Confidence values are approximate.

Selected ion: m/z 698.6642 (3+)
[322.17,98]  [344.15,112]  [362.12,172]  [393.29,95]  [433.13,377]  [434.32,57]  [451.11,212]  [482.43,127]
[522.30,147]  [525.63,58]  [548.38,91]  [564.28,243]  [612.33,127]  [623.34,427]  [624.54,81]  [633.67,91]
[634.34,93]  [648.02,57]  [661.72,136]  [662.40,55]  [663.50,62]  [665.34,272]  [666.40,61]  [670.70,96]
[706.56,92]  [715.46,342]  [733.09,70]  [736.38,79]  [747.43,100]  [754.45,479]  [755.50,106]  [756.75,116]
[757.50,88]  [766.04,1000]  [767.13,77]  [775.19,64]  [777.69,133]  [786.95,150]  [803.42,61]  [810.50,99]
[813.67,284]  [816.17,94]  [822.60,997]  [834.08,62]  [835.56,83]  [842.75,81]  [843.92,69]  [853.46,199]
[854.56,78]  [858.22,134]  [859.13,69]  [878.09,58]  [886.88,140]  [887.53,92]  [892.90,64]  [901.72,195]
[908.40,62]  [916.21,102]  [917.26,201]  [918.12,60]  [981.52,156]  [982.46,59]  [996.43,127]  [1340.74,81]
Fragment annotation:
- y2 +FR, 322.17
- y3 +A, 393.29
- y4 +E, 522.30
- y5 +T, 623.34
- y6 +M, 754.45
- y7 +V, 853.46
- y8 +Q, 981.52
- y12^2+, 715.46
- y13^2+ +T, 766.04
- y14^2+ +L, 822.60
- y15^2+ +A, 858.22
- y16^2+ +S, 901.72
- b4, 451.11
- b5 +L, 564.28
- b6 +T, 665.34
- b12, 1340.74
- b12^2+, 670.70
- b14^2+ +MT, 786.95
- b16^2+ +EA, 886.88
- y12-H2O^2+, 706.56
- y14-H2O^2+, 813.67
- b3-H2O, 362.12
- b4-H2O, 433.13
- b9-H2O, 996.43
- b10-H2O^2+, 548.38
- b11-H2O^2+, 612.33
- b16-H2O^2+, 878.09
- b4-H2O M+1, 434.32
- b6 M+1, 666.40
- y6 M+1, 755.50
- y7 M+1, 854.56
- y8 M+1, 982.46
Rank 1: (fo)-YTSALTYDAVQVMTEAFR
Chance of being right: 50%
Alternative assignments: YT(fo)SALTYDAVQVMTEAFR (20%); YTS(fo)ALTYDAVQVMTEAFR (20%)
Localization is not certain.

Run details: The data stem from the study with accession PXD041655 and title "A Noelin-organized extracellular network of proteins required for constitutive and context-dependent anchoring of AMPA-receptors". Species in the dataset: Mus musculus and Rattus norvegicus. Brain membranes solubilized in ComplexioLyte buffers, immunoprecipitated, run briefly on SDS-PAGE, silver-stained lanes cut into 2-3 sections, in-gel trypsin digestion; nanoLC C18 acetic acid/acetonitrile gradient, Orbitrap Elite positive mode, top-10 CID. The peptides result from digestion with trypsin. These are CID spectra. Fragment tolerance: 0.5 m/z.